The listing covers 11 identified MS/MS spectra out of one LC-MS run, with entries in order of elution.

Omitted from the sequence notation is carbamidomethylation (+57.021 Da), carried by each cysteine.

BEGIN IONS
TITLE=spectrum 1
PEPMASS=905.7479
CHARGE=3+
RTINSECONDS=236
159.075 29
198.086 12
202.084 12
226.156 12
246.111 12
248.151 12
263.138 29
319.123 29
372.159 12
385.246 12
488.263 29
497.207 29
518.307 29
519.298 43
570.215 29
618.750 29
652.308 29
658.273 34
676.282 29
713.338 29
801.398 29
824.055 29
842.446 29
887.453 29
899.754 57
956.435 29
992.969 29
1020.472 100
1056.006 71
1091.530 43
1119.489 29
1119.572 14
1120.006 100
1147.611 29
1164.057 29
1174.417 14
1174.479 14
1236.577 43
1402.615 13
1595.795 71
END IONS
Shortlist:
- TGSSGSGAAGAGSGSGSGSTSASASKPQTETK (90%)
PTMs: none
Calculated mass: 2714.2227 Da
Marked peaks: {"b2": 159.075, "b3": 246.111, "internal-SSGS": 319.123, "b5-H2O": 372.159, "b9-H2O": 658.273, "b9": 676.282, "p-H2O+++": 899.754, "y21++": 956.435, "y23++": 1020.472, "y24++": 1056.006, "y25++": 1091.530, "b28++": 1119.489, "y26++": 1120.006, "y11": 1147.611}

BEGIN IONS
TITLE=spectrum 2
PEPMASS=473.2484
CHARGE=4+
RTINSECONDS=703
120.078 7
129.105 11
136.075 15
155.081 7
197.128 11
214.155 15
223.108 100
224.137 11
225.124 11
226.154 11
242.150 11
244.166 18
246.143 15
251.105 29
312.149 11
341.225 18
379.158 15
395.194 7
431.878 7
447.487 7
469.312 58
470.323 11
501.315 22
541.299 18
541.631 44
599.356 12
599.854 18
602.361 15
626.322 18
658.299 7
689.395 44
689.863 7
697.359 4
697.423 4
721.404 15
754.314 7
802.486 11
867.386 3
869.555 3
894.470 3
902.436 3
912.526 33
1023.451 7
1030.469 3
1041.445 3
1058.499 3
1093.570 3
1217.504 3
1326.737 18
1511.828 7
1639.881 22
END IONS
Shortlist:
- SYQANEDGRLSSLPKPK (90%)
PTMs: none
Calculated mass: 1888.9643 Da
Marked peaks: {"immonium Y": 136.075, "a2": 223.108, "y2-H2O": 226.154, "y2": 244.166, "b2": 251.105, "b3": 379.158, "y4": 469.312, "y11++": 599.356, "y8": 869.555, "y12": 1326.737, "y14": 1511.828, "y15": 1639.881}

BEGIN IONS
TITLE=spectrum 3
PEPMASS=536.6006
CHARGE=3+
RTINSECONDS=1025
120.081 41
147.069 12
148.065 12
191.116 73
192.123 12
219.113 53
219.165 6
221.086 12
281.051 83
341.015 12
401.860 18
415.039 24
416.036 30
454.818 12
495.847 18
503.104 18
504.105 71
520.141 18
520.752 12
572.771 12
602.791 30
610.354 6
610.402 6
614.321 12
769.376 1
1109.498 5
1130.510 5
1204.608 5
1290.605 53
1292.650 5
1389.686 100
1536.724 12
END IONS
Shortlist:
- AFVSYAGYREM[+15.9949]GLK (90%)
PTMs: oxidation on M11
Calculated mass: 1606.7814 Da
Marked peaks: {"immonium F": 120.081, "a2": 191.116, "b2": 219.113, "y9++": 520.752, "b10++": 572.771, "y11": 1290.605, "y12": 1389.686, "y13": 1536.724}

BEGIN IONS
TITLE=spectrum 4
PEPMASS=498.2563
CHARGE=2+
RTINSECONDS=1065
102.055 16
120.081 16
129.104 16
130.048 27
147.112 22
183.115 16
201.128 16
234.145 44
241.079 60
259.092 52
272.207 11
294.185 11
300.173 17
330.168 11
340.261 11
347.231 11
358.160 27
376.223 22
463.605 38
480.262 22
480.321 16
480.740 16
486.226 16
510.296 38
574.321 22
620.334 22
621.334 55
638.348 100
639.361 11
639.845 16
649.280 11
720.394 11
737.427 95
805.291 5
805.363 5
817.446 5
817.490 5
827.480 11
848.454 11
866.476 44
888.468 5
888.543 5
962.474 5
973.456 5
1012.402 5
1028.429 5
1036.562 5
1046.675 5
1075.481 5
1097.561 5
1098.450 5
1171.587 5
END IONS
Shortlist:
- [+42.0106]-SEVQYLSK (99%)
PTMs: acetylation on the N-terminus
Calculated mass: 994.4971 Da
Marked peaks: {"a1": 102.055, "y1-H2O": 129.104, "b1": 130.048, "y1": 147.112, "y2": 234.145, "b2-H2O": 241.079, "b2": 259.092, "a3": 330.168, "y3": 347.231, "b3": 358.160, "b4": 486.226, "y4": 510.296, "y5-H2O": 620.334, "y5-NH3": 621.334, "y5": 638.348, "b5": 649.280, "y6-NH3": 720.394, "y6": 737.427, "y7-H2O": 848.454, "y7": 866.476}

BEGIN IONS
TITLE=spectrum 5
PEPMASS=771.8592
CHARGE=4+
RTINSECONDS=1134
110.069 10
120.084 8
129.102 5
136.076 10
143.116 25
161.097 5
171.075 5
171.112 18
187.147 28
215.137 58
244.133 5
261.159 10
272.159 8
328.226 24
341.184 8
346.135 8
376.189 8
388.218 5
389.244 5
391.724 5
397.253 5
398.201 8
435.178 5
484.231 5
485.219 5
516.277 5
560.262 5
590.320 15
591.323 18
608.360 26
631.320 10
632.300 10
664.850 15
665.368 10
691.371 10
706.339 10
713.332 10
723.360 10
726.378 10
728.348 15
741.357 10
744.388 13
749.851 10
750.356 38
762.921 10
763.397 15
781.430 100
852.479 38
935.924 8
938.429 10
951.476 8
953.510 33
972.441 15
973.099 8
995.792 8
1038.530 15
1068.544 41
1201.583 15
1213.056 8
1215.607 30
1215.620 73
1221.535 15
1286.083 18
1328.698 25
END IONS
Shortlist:
- VATSGVENDTQIHSHFCYSDLDPNHIK (90%)
PTMs: only the fixed ones
Calculated mass: 3083.4043 Da
Marked peaks: {"immonium H": 110.069, "immonium F": 120.084, "y1-H2O": 129.102, "immonium Y": 136.076, "a2": 143.116, "b2": 171.112, "b3": 272.159, "b4-H2O": 341.184, "y3": 397.253, "b5-H2O": 398.201, "y5-NH3": 591.323, "y5": 608.360, "y6-NH3": 706.339, "y24+++": 938.429, "y8": 951.476, "y26+++": 995.792, "y9": 1038.530, "y10": 1201.583, "b12": 1215.607}

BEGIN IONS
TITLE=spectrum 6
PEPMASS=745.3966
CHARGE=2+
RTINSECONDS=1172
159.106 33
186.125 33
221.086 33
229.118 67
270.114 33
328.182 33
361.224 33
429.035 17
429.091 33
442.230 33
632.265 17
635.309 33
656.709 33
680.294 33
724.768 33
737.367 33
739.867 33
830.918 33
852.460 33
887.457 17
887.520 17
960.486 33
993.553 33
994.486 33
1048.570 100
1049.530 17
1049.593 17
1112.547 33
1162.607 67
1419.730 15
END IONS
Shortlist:
- VEVNPVTYQVDVK (90%)
PTMs: none
Calculated mass: 1488.7824 Da
Marked peaks: {"b2": 229.118, "b3": 328.182, "b4": 442.230, "y7": 852.460, "y9": 1048.570, "b10-NH3": 1112.547, "y10": 1162.607}

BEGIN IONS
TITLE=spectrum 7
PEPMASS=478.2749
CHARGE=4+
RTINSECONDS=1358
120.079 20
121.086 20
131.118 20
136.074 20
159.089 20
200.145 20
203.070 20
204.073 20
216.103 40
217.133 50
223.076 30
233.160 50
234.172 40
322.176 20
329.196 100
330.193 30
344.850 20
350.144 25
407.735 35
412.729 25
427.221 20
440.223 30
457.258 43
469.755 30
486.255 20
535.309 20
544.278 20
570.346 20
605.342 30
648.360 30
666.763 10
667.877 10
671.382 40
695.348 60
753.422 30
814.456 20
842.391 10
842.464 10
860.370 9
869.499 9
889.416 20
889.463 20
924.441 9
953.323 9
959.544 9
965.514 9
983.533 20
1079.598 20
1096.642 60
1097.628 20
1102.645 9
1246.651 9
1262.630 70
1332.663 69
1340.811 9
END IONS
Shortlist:
- QVITHPGHILPFLQPGR (90%)
PTMs: none
Calculated mass: 1909.0686 Da
Marked peaks: {"immonium F": 120.079, "a2": 200.145, "y3": 329.196, "y7++": 407.735, "b8-NH3++": 427.221, "y4-NH3": 440.223, "y4": 457.258, "y5": 570.346, "y7": 814.456, "b9-H2O": 965.514, "b9": 983.533, "b10-NH3": 1079.598, "b10": 1096.642}

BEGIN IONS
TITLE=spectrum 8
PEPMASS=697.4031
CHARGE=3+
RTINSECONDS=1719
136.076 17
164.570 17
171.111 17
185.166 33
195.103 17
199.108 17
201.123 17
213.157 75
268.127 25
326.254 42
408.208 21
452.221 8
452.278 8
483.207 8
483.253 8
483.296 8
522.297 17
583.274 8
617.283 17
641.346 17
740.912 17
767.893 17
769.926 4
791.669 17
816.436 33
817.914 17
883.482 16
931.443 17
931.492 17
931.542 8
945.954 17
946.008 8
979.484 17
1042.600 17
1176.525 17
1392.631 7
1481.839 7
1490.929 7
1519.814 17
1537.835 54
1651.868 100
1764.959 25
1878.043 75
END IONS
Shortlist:
- VLLINGPNLNLLGTREPEK (90%)
PTMs: none
Calculated mass: 2089.1895 Da
Marked peaks: {"internal-LG": 171.111, "a2": 185.166, "b2": 213.157, "y13++": 740.912, "y7": 816.436, "y15-NH3++": 817.914, "y9": 1042.600, "y14-H2O": 1519.814, "y14": 1537.835, "y15": 1651.868, "y16": 1764.959, "y17": 1878.043}

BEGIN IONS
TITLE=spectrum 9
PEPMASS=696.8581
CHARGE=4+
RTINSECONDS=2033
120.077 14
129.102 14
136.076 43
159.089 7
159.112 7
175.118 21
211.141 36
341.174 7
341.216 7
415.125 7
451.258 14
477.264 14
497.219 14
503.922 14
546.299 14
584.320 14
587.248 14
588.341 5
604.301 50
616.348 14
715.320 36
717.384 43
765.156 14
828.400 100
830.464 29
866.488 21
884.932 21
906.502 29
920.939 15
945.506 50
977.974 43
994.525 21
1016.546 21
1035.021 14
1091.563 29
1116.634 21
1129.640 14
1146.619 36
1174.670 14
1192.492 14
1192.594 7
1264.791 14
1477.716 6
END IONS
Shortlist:
- HKAQSSIRPGMTMTEIADLIENSVR (90%)
PTMs: none
Calculated mass: 2783.4058 Da
Marked peaks: {"y1": 175.118, "y5": 604.301, "y6": 717.384, "b15++": 828.400, "y7": 830.464, "b16++": 884.932, "y8": 945.506, "b18++": 977.974, "y9": 1016.546, "y10": 1129.640}

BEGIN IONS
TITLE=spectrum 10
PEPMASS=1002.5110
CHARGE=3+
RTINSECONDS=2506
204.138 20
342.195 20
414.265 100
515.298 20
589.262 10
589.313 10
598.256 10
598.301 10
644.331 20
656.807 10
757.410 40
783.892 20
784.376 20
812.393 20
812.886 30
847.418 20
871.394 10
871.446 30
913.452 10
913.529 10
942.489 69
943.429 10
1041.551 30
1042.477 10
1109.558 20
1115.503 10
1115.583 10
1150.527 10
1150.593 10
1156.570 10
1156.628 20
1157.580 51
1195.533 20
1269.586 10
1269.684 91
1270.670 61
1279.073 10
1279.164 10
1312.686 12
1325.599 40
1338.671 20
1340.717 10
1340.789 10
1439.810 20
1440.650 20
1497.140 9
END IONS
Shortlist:
- LDLSNSGKYDTMLQGILDVANLDDPIGK (90%)
PTMs: none
Calculated mass: 3004.5063 Da
Marked peaks: {"y2": 204.138, "y4": 414.265, "b11-NH3++": 589.262, "y6": 644.331, "y7": 757.410, "b14++": 783.892, "b15++": 812.393, "y8": 871.446, "y9": 942.489, "y10": 1041.551, "y11": 1156.570, "y12": 1269.684, "b12": 1325.599}

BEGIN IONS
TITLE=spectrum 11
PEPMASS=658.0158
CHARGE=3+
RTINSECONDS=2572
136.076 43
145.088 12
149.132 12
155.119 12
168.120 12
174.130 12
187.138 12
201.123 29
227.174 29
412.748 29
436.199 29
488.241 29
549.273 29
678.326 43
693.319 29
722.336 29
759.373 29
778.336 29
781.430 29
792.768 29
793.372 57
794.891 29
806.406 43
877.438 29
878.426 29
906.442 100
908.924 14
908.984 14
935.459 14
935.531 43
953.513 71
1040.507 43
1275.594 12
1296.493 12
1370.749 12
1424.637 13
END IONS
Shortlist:
- GIVHGGFLATILDELTCR (90%)
PTMs: only the fixed ones
Calculated mass: 1971.0248 Da
Marked peaks: {"y3": 436.199, "y4": 549.273, "y5": 678.326, "b8": 781.430, "y7": 906.442, "b10": 953.513}

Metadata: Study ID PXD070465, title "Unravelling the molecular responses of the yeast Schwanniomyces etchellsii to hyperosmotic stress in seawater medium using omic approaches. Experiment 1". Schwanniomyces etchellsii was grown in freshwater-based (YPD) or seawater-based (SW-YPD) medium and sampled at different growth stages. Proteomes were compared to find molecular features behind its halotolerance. Cells lysed, protein cleaned on 1D SDS-PAGE gel, trypsin digestion; nanoLC C18, 45 min gradient, TripleTOF 6600plus in SWATH mode, spectral library from gel slices. Conditions of this sample: organism: Schwanniomyces etchellsii; strain: CECT 11406; material: yeast cells. Digest: trypsin. The measurements were made on TripleTOF 6600+.